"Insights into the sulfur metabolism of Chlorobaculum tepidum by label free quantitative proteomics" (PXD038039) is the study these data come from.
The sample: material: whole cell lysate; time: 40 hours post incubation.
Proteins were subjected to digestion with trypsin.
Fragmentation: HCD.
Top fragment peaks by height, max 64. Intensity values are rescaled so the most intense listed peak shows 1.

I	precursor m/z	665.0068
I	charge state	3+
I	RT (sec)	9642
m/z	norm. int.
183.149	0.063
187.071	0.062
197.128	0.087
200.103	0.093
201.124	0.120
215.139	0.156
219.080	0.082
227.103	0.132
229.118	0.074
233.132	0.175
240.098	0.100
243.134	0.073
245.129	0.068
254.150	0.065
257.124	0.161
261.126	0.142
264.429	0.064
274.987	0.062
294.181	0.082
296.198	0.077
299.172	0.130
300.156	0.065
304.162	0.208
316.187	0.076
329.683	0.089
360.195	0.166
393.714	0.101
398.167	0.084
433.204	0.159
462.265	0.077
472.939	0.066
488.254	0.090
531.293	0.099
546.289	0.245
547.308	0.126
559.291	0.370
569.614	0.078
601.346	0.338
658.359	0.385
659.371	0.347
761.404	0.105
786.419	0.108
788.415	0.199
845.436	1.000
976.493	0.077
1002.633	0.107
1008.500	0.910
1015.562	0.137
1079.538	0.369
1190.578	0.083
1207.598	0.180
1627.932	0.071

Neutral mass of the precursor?
1991.999 Da. Working: subtract the proton mass 1.00728 from the m/z, then multiply by 3.

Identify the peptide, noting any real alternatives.
M(ox)LVQAVQQAYGELLEER
Certainty: 0.99

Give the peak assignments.
* 187.071 = internal GE
* 197.128 = b(2)-CH4SO
* 200.103 = internal QA
* 215.139 = internal EL-CO
* 233.132 = a(2)
* 243.134 = internal EL
* 257.124 = internal QQ
* 261.126 = b(2)
* 296.198 = b(3)-CH4SO
* 299.172 = internal VQA
* 300.156 = internal GEL
* 304.162 = y(2)
* 360.195 = b(3)
* 433.204 = y(3)
* 488.254 = b(4)
* 531.293 = a(5)
* 546.289 = y(4)
* 559.291 = b(5)
* 658.359 = b(6)
* 659.371 = y(5)
* 786.419 = b(7)
* 788.415 = y(6)
* 845.436 = y(7)
* 1008.500 = y(8)
* 1079.538 = y(9)
* 1190.578 = y(10)-NH3
* 1207.598 = y(10)

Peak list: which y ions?
y2, y3, y4, y5, y6, y7, y8, y9 and y10.